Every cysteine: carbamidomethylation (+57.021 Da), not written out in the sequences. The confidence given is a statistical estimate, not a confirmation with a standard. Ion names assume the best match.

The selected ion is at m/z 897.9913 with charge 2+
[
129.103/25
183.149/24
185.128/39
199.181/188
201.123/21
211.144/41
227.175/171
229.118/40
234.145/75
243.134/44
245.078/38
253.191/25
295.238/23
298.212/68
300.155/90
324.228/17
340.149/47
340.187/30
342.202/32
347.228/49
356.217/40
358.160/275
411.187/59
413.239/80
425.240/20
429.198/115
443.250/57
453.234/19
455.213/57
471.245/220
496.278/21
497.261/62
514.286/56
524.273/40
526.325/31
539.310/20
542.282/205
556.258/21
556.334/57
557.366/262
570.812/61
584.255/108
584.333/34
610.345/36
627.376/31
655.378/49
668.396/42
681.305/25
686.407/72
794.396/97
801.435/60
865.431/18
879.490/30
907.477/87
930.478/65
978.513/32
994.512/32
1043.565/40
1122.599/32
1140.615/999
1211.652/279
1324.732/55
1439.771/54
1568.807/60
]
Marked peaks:
* 234.145 = y2 +SK
* 347.228 = y3 +I
* 557.366 = y5 +PI
* 686.407 = y6 +E
* 801.435 = y7 +D
* 930.478 = y8 +E
* 1043.565 = y9 +L
* 1140.615 = y10 +P
* 570.812 = y10(2+)
* 1211.652 = y11 +A
* 1324.732 = y12 +L
* 1439.771 = y13 +D
* 1568.807 = y14 +E
* 227.175 = b2 +IL
* 356.217 = b3 +E
* 471.245 = b4 +D
* 584.333 = b5 +L
* 129.103 = y1-18
* 668.396 = y6-18
* 1122.599 = y10-18
* 453.234 = b4-18
* 199.181 = a2
* 443.250 = a4
* 556.334 = a5
* 183.149 = int(PL-28)
* 185.128 = int(LA)
* 201.123 = int(IS)
* 211.144 = int(PL)
* 229.118 = int(DL)
* 243.134 = int(LE)
* 245.078 = int(ED)
* 300.155 = int(DLA)
* 324.228 = int(PII)
* 340.149 = int(LED-18)
* 340.187 = int(PLE)
* 358.160 = int(LED)
* 429.198 = int(EDLA)
* 455.213 = int(PLED)
* 584.255 = int(PLEDE)
* 681.305 = int(PLEDEP)
Plausible peptides:
* ILEDLAPLEDEPIISK [0.99]
Mods: none | Chemical formula: C81H135N17O28 | Monoisotopic mass: 1793.9662 Da | Matched intensity: 77% | Cleavages seen: 12 of 15 | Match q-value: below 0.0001

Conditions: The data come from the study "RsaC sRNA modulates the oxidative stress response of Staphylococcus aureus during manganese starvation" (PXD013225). Sample from Staphylococcus aureus. Sample conditions: material: cytoplasmic proteins; method: label-free nanoLC-MS/MS. Digestion of the proteins employed trypsin.